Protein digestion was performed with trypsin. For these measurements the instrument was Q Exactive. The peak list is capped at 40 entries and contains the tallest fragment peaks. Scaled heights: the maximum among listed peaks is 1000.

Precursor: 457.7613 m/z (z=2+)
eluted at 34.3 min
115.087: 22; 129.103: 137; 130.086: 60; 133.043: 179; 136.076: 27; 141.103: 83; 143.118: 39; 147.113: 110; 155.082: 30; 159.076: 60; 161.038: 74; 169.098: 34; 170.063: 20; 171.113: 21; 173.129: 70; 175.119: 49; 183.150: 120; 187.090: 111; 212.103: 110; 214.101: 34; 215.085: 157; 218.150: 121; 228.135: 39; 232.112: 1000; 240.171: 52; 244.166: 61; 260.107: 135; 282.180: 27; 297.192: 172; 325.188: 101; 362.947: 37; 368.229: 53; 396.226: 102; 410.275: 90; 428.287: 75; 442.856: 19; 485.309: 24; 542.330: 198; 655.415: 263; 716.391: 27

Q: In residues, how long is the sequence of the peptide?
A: It has 9 residues.

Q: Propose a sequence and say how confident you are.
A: C(cam)VIGGPIAK [firm, 99%]

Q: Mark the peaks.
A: 129.103 -> y(1)-H2O; 130.086 -> y(1)-NH3; 133.043 -> a(1); 143.118 -> int. IG-CO; 147.113 -> y(1); 155.082 -> int. GP; 171.113 -> int. IG; 212.103 -> int. GGP; 218.150 -> y(2); 228.135 -> int. IGG; 232.112 -> a(2); 260.107 -> b(2); 282.180 -> int. PIA; 325.188 -> int. IGGP; 410.275 -> y(4)-H2O; 428.287 -> y(4); 485.309 -> y(5); 542.330 -> y(6); 655.415 -> y(7)

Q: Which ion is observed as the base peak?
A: The peak at m/z 232.112 is assigned to a(2), which represents the first 2 residues (CV), charge 1+, minus CO.

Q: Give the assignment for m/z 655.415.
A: The ion observed at m/z 655.415 is y(7). It represents the last 7 residues (IGGPIAK), charge 1+.

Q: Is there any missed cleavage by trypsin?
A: There are none.